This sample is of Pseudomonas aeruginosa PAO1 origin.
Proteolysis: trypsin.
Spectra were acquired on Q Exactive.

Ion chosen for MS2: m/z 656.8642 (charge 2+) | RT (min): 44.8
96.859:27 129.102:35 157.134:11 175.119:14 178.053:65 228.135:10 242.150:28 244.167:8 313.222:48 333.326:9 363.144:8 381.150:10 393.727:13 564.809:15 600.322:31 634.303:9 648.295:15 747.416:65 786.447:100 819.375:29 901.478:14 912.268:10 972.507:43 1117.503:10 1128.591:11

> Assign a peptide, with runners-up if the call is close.
LAGVADPEEKRK, probability 99%

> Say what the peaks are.
y1-H2O 129.102, a2 157.134, int. AGV 228.135, b3 242.150, y6^2 393.727, y10^2 564.809, y11^2 600.322, y6 786.447, y7 901.478, y8 972.507, y10 1128.591

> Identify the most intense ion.
The ion at m/z 786.447 is y6, corresponding to the last 6 residues (PEEKRK), charge 1+.

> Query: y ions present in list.
y6, y7, y8, y10 and y11.

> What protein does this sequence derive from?
GMP synthase [glutamine-hydrolyzing] (guaA, Q9HXM6), residues 298 to 309.